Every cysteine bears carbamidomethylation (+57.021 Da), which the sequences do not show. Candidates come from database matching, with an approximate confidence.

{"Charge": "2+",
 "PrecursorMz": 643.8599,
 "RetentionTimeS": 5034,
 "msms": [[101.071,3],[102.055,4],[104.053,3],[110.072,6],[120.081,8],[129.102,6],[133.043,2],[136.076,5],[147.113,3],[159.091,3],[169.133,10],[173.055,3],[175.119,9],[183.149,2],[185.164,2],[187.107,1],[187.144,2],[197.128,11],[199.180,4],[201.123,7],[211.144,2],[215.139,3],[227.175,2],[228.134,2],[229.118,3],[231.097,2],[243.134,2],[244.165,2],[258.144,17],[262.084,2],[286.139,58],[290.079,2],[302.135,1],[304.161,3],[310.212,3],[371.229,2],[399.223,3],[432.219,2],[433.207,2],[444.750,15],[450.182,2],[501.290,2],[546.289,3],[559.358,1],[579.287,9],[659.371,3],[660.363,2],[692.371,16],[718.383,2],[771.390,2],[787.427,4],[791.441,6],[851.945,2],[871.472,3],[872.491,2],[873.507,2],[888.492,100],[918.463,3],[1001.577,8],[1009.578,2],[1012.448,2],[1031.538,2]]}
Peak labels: 175.119 y(1) +R, 304.161 y(2) +E, 432.219 y(3) +Q, 579.287 y(4) +F, 692.371 y(5) +I, 791.441 y(6) +V, 888.492 y(7) +P, 444.750 y(7)(2+), 1001.577 y(8) +I, 501.290 y(8)(2+), 173.055 b(2) +DG, 286.139 b(3) +I, 399.223 b(4) +I, 871.472 y(7)-NH3, 258.144 a(3), 371.229 a(4), 169.133 int. PV-CO, 183.149 int. IP-CO, 197.128 int. PV, 199.180 int. II-CO, 211.144 int. IP, 227.175 int. II, 310.212 int. IPV, 101.071 Q immonium, 102.055 E immonium, 120.081 F immonium
Best match: DGIIPVIFQER
Match probability: 99%
Mods: none; Formula: C59H95N15O17; Calculated mass: 1285.7030 Da; Error: +1.7 ppm; Intensity explained: 76%; Backbone bonds with an ion: 9 of 10; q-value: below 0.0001; From protein: Putative alpha-L-fucosidase (100121222, A0A7M7LJH5); Residues the ladder does not order: D1-G2

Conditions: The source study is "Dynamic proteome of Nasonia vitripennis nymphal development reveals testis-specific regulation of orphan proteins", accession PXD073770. This sample is of Nasonia vitripennis origin. Enzyme used for proteolysis: trypsin. The mass spectrometer used for acquisition was Q Exactive HF.